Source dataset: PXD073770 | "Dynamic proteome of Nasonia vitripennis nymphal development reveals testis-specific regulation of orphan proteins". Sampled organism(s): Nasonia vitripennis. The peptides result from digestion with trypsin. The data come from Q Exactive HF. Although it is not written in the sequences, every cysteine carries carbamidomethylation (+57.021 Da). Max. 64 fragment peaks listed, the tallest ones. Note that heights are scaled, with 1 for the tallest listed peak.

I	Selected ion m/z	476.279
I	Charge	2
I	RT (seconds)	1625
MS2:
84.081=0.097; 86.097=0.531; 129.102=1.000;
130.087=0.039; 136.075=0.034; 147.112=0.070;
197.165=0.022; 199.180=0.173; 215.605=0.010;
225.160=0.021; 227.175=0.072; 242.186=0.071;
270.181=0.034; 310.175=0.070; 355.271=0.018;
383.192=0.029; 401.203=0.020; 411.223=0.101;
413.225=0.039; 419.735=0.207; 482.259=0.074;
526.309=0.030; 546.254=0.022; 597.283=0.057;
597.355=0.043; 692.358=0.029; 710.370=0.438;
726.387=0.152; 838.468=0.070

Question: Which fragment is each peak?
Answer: y1 +K 147.112 | y2 +Y 310.175 | y3 +T 411.223 | y4 +A 482.259 | y5 +D 597.283 | y6 +L 710.370 | y7 +K 838.468 | y7^2 419.735 | b2 +IK 242.186 | b3 +L 355.271 | y1-18 129.102 | y1-17 130.087 | y6-18 692.358 | b2-17 225.160 | int. LDAT 401.203 | imm. K-17 84.081 | imm. L/I 86.097 | imm. Y 136.075

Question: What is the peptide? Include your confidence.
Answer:
  IKLDATYK - 0.99